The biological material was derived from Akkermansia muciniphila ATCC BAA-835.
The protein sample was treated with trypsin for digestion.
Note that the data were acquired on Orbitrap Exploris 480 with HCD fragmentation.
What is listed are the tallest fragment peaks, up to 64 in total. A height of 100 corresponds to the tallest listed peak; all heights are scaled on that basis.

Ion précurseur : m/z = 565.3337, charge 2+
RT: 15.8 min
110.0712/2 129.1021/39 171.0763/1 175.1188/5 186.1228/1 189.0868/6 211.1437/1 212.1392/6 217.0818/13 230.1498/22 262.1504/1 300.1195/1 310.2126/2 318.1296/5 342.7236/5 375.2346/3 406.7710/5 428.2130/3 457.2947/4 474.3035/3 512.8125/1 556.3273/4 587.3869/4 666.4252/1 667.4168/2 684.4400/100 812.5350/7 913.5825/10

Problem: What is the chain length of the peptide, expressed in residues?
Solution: Length: 10 residues.

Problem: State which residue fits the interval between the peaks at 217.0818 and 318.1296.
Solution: A difference of 101.0478 is observed; it matches threonine (T), residue mass 101.0477.

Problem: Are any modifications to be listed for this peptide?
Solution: No reportable modification.

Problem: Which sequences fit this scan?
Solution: SETKPLVISR [99%]

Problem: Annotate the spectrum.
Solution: 175.1188 -> y1+, 189.0868 -> a2+, 211.1437 -> int PL, 212.1392 -> int TK-H2O, 217.0818 -> b2+, 230.1498 -> int TK, 262.1504 -> y2+, 300.1195 -> b3-H2O+, 310.2126 -> int PLV, 318.1296 -> b3+, 342.7236 -> y6++, 375.2346 -> y3+, 406.7710 -> y7++, 428.2130 -> b4-H2O+, 457.2947 -> y8++, 474.3035 -> y4+, 512.8125 -> y9-H2O++, 556.3273 -> parent-H2O++, 587.3869 -> y5+, 666.4252 -> y6-H2O+, 667.4168 -> y6-NH3+, 684.4400 -> y6+, 812.5350 -> y7+, 913.5825 -> y8+

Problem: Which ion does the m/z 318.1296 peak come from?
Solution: Peak at m/z 318.1296, assigned b3+: the first 3 residues (SET), charge 1+.

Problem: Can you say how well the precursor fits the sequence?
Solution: Against the calculated m/z of 565.3324, the error is +2.3 ppm.

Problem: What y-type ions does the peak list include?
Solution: y1, y2, y3, y4, y5, y6, y7 and y8.